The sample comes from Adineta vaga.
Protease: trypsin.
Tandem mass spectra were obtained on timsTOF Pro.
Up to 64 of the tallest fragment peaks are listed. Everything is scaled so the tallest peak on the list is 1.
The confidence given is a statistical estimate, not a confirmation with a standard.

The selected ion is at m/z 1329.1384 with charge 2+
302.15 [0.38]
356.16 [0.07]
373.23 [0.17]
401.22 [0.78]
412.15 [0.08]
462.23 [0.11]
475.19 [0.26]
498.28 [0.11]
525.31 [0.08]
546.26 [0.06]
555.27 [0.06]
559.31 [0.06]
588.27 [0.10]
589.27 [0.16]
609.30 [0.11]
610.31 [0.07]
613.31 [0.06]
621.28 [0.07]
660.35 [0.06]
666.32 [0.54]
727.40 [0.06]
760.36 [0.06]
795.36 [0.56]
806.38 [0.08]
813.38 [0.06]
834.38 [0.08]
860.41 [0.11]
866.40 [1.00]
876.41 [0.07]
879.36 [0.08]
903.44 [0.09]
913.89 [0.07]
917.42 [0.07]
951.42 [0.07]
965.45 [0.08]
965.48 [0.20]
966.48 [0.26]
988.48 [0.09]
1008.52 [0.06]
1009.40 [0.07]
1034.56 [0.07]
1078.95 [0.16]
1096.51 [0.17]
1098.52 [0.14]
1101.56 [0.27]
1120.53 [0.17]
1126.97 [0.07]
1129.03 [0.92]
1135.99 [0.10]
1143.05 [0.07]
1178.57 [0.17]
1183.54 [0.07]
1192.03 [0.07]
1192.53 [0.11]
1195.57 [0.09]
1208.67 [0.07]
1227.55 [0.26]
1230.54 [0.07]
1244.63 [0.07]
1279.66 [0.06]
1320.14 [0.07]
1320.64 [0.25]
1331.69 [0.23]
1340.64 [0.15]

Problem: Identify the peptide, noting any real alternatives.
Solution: AMVVPDFDLISEIMMVAEGFTDAR
Confidence: 99%
Could also be: -

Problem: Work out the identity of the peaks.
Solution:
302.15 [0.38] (b3)
356.16 [0.07] (n/a)
373.23 [0.17] (a4)
401.22 [0.78] (b4)
412.15 [0.08] (n/a)
462.23 [0.11] (y4)
475.19 [0.26] (internal PDFD)
498.28 [0.11] (b5)
525.31 [0.08] (n/a)
546.26 [0.06] (n/a)
555.27 [0.06] (n/a)
559.31 [0.06] (n/a)
588.27 [0.10] (internal PDFDL)
589.27 [0.16] (n/a)
609.30 [0.11] (y5)
610.31 [0.07] (n/a)
613.31 [0.06] (b6)
621.28 [0.07] (n/a)
660.35 [0.06] (n/a)
666.32 [0.54] (y6)
727.40 [0.06] (n/a)
760.36 [0.06] (n/a)
795.36 [0.56] (y7)
806.38 [0.08] (n/a)
813.38 [0.06] (n/a)
834.38 [0.08] (n/a)
860.41 [0.11] (n/a)
866.40 [1.00] (y8)
876.41 [0.07] (n/a)
879.36 [0.08] (n/a)
903.44 [0.09] (n/a)
913.89 [0.07] (n/a)
917.42 [0.07] (n/a)
951.42 [0.07] (n/a)
965.45 [0.08] (n/a)
965.48 [0.20] (y9)
966.48 [0.26] (n/a)
988.48 [0.09] (b9)
1008.52 [0.06] (n/a)
1009.40 [0.07] (n/a)
1034.56 [0.07] (n/a)
1078.95 [0.16] (n/a)
1096.51 [0.17] (y10)
1098.52 [0.14] (n/a)
1101.56 [0.27] (b10)
1120.53 [0.17] (y20-NH3^2)
1126.97 [0.07] (n/a)
1129.03 [0.92] (y20^2)
1135.99 [0.10] (n/a)
1143.05 [0.07] (n/a)
1178.57 [0.17] (y21^2)
1183.54 [0.07] (n/a)
1192.03 [0.07] (n/a)
1192.53 [0.11] (n/a)
1195.57 [0.09] (n/a)
1208.67 [0.07] (n/a)
1227.55 [0.26] (y11)
1230.54 [0.07] (n/a)
1244.63 [0.07] (n/a)
1279.66 [0.06] (n/a)
1320.14 [0.07] (parent-H2O^2)
1320.64 [0.25] (parent-NH3^2)
1331.69 [0.23] (n/a)
1340.64 [0.15] (y12)

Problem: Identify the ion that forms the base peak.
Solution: The ion y8 accounts for m/z 866.40: the last 8 residues (AEGFTDAR), charge 1+.

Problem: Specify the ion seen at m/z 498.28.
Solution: The peak at m/z 498.28 is assigned to b5, which represents the first 5 residues (AMVVP), charge 1+.